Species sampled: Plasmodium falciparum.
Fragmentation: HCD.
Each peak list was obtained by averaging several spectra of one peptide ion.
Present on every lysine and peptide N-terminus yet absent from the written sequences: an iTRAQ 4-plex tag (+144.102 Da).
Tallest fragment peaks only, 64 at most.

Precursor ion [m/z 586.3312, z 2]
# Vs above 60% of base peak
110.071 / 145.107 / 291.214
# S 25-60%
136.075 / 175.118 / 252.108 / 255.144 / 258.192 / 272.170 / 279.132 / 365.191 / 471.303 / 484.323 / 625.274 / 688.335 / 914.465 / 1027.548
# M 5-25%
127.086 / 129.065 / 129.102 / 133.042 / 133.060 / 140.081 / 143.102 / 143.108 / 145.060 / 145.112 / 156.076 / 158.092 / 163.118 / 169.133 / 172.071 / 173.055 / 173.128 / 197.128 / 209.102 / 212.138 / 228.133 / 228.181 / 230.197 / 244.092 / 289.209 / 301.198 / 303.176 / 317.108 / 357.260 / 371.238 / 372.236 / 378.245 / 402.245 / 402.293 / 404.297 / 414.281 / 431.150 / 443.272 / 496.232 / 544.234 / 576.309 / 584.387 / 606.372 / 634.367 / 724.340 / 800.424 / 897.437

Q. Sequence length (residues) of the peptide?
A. The peptide has 9 residues.

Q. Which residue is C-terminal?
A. R, that is, arginine.

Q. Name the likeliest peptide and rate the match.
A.
  LNSNDIVPR, probability 99%

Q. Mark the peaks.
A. intact tag at 145.107 | y1-17 at 158.092 | y1 at 175.118 | a1 at 230.197 | y2-17 at 255.144 | b1 at 258.192 | y2 at 272.170 | int(SND) at 317.108 | y3 at 371.238 | b2 at 372.236 | int(NSND) at 431.150 | y4 at 484.323 | b5 at 688.335 | y7 at 800.424 | y8-17 at 897.437 | y8 at 914.465